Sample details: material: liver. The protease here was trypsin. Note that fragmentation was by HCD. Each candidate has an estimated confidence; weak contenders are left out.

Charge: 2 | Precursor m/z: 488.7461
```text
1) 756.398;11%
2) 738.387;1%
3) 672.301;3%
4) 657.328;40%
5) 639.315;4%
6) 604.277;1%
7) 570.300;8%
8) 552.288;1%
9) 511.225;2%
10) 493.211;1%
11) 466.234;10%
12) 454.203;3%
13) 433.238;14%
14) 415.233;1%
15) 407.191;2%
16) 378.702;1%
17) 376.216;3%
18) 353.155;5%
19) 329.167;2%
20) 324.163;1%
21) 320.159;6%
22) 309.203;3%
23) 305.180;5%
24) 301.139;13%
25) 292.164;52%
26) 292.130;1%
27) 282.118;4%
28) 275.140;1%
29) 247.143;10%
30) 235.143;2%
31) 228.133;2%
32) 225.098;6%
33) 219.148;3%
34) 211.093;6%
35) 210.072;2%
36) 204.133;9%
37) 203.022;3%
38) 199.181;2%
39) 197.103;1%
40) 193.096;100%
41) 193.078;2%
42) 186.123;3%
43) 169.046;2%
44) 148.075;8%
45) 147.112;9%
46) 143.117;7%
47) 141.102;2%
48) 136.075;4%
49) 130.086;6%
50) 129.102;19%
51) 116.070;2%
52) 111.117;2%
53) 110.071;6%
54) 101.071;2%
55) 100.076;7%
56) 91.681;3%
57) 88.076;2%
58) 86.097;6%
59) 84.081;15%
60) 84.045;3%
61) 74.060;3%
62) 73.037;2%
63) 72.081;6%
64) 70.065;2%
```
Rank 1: (cam)-YVSHGATGK (0.85) / other (0.15)
Formula: C42H65N13O14
Error: +0.3 ppm
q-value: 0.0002
Observed mass: 975.478 Da
Interpreted peaks:
imm. V: 72.081
imm. T: 74.060
imm. K-NH3: 84.081
imm. H: 110.071
y1-H2O: 129.102
y1-NH3: 130.086
imm. Y: 136.075
y1: 147.112
y2-H2O: 186.123
a1: 193.096
internal-SH-CO: 197.103
y2: 204.133
internal-SH: 225.098
internal-SHG: 282.118
b5-H2O^2+: 292.130
a2: 292.164
b5^2+: 301.139
y3: 305.180
b2: 320.159
internal-VSH: 324.163
y7^2+: 329.167
internal-SHGA: 353.155
y4: 376.216
y8^2+: 378.702
b3: 407.191
y5-H2O: 415.233
y5: 433.238
y6-H2O: 552.288
y6: 570.300
y7-H2O: 639.315
y7: 657.328
b6: 672.301
y8-H2O: 738.387
y8: 756.398